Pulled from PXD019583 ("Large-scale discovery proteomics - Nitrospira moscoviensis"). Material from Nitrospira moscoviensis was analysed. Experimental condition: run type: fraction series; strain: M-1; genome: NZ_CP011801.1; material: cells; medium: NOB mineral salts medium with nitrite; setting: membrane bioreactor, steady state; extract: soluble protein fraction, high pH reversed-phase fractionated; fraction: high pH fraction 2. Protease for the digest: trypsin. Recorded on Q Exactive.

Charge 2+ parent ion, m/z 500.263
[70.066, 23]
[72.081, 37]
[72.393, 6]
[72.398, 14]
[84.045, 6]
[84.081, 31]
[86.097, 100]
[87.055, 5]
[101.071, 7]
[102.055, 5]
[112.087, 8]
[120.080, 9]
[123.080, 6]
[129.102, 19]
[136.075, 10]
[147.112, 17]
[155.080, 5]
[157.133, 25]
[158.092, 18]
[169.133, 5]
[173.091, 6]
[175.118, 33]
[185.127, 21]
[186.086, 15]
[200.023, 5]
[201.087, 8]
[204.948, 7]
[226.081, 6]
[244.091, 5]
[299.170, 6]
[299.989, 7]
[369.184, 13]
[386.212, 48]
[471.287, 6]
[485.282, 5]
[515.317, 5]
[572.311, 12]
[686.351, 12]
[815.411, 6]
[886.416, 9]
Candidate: IAENSVPGGR
Posterior probability: 99%
Modified residues: none | Intensity explained: 67% | Bonds covered: 6 of 9 | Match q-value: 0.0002 | From protein: Putative Propeptide PepSY amd peptidase M4 (NITMOv2_1348, A0A0K2G9X8) | Residues: 38-47 | Measured neutral mass: 998.511 Da | Residues the ladder does not order: I1-A2, P7-G9
Peaks accounted for:
m/z 70.07: imm. P
m/z 72.08: imm. V
m/z 84.05: imm. E-H2O
m/z 86.10: imm. L/I
m/z 87.06: imm. N
m/z 102.06: imm. E
m/z 112.09: imm. R-NH3
m/z 155.08: internal-PG
m/z 157.13: a2
m/z 158.09: y1-NH3
m/z 173.09: internal-AE-CO
m/z 175.12: y1
m/z 185.13: b2
m/z 201.09: internal-AE
m/z 226.08: internal-EN-H2O
m/z 244.09: internal-EN
m/z 369.18: y4-NH3
m/z 386.21: y4
m/z 485.28: y5
m/z 572.31: y6
m/z 686.35: y7